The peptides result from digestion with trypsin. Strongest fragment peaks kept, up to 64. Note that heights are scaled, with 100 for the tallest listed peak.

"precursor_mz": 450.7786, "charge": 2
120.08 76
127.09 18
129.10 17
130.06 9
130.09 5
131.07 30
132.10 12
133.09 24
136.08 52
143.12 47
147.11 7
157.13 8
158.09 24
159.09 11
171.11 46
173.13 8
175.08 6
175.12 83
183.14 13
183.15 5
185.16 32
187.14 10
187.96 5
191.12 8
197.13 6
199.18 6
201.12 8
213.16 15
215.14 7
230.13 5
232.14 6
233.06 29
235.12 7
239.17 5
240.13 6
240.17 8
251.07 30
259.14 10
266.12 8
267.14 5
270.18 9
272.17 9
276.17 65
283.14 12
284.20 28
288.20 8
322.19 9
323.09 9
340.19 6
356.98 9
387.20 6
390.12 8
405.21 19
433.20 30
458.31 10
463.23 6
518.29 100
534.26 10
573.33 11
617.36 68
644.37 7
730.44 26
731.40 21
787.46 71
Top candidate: LGLVLETR
Match confidence: 0.99
Calculated mass: 899.5440 Da; Mass error: -1.5 ppm; Source protein: Uncharacterized protein (PTSG_10028, F2UPA7); Order not shown by the fragments: none
Ions assigned: 518.29 (y4), 175.12 (y1), 787.46 (y7), 617.36 (y5), 276.17 (y2), 143.12 (a2), 171.11 (b2), 185.16 (internal LV-CO), 284.20 (b3), 730.44 (y6), 158.09 (y1-NH3), 405.21 (y3), 213.16 (internal LV), 259.14 (y2-NH3), 270.18 (internal GLV), 387.20 (y3-H2O)